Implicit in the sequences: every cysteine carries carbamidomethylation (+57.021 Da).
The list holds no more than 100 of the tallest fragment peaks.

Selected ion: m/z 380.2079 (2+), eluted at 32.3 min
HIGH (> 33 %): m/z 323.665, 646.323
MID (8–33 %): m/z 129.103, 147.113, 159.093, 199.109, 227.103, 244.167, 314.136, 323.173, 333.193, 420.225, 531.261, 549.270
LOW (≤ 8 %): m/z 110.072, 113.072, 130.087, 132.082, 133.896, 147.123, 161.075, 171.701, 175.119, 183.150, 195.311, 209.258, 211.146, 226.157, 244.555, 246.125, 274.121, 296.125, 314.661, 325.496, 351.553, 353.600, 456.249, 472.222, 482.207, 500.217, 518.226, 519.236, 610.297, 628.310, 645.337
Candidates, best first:
* LPQ[+0.9840]SWK, probability 99%
Calculated mass: 758.3963 Da
Error: +6.5 ppm
Bonds covered: 5 of 5
Organism: Homo sapiens
Measured neutral mass: 758.401 Da
Ion assignments: y1-H2O at 129.103, y1-NH3 at 130.087, y1 at 147.113, immonium W at 159.093, a2 at 183.150, internal PQ[+0.9840]-CO at 199.109, b2 at 211.146, internal PQ[+0.9840] at 227.103, internal SW-CO at 246.125, internal SW at 274.121, internal PQ[+0.9840]S-H2O at 296.125, internal PQ[+0.9840]S at 314.136, y5-H2O++ at 314.661, y5++ at 323.665, y2 at 333.193, y3 at 420.225, internal PQ[+0.9840]SW at 500.217, y4-H2O at 531.261, y4 at 549.270, y5-H2O at 628.310, y5 at 646.323

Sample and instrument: Species: Homo sapiens. Digestion was done with trypsin. Fragmentation mode: HCD.